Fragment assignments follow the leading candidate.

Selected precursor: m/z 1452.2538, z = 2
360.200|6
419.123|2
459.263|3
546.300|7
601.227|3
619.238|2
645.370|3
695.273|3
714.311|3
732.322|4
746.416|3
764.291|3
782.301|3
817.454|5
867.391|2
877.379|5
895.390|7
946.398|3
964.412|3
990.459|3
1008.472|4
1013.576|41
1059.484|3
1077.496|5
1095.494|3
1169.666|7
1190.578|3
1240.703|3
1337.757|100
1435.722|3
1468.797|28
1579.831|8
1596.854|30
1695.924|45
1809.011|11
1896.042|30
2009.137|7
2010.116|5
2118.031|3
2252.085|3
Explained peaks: 360.200 = y4 | 459.263 = y5 | 546.300 = y6 | 645.370 = y7 | 746.416 = y8 | 817.454 = y9 | 1013.576 = y11 | 1169.666 = y13 | 1240.703 = y14 | 1337.757 = y15 | 1468.797 = y16 | 1596.854 = y17 | 1695.924 = y18 | 1809.011 = y19 | 1896.042 = y20 | 2009.137 = y21 | 695.273 = b6 | 782.301 = b7 | 895.390 = b8 | 1008.472 = b9 | 1435.722 = b13 | 1579.831 = y17-NH3 | 764.291 = b7-H2O | 877.379 = b8-H2O | 990.459 = b9-H2O | 1077.496 = b10-H2O | 1190.578 = b11-H2O | 867.391 = a8 | 419.123 = int. DGMD
ID: YLDGMDSLLSIVQMPAGVPVATVSVGGAR (0.99)
Modifications: none
Error: -0.1 ppm
Backbone bonds with an ion: 18 of 28
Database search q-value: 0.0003
Protein: N5-carboxyaminoimidazole ribonucleotide mutase (purE, A0ABY3Z507)
Organism: Streptomyces rimosus
Observed mass: 2902.493 Da
Residues the ladder does not order: Y1-D6, G17-V18, P19-V20, G26-R29

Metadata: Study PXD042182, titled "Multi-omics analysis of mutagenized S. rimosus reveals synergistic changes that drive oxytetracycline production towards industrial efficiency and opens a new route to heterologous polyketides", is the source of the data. Sample from Streptomyces rimosus subsp. rimosus. The sample: material: cells. Cleaved with trypsin. Data acquired on Q Exactive HF. Note that fragments of known charge are reported as if singly charged.